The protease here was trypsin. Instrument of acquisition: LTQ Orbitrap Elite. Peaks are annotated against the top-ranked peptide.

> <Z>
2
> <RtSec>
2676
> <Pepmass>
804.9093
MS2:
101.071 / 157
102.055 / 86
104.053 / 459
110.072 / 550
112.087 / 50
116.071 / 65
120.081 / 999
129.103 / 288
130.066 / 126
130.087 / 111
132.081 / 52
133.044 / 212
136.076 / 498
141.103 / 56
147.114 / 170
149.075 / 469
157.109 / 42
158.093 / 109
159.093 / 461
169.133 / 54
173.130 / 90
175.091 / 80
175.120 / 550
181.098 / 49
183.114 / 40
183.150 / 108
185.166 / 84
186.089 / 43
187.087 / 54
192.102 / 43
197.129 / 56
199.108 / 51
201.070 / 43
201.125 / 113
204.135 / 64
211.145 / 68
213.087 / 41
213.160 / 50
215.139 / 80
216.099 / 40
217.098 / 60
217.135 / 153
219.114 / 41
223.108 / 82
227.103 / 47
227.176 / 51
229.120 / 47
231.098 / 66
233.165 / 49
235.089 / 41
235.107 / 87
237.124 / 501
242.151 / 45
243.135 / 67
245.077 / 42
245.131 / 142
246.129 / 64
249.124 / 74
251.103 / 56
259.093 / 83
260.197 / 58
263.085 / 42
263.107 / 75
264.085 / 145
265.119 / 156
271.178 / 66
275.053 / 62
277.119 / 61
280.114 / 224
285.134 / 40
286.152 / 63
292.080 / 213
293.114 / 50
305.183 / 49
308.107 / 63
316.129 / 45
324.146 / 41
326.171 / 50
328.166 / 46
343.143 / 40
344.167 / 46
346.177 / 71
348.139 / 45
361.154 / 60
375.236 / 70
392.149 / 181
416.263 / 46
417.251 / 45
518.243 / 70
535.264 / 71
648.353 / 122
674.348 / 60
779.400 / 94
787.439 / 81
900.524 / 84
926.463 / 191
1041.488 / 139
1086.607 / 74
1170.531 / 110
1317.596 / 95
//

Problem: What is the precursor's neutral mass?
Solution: (m/z − 1.00728) × 2 = 1607.804 Da.

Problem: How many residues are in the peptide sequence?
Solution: 12 residues long.

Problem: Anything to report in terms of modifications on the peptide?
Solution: None to report.

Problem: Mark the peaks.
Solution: 175.120: y1, 416.263: y3, 674.348: y5, 787.439: y6, 900.524: y7, 1086.607: y8, 265.119: b2, 157.109: y1-H2O, 158.093: y1-NH3, 286.152: y2-NH3, 237.124: a2, 101.071: Imm-Q, 102.055: Imm-E, 112.087: Imm-R-NH3, 136.076: Imm-Y, 159.093: Imm-W

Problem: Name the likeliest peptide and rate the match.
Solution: TYEEWLLEELQR - 0.99

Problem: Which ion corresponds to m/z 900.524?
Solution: The ion y7 accounts for m/z 900.524: the last 7 residues (LLEELQR), charge 1+.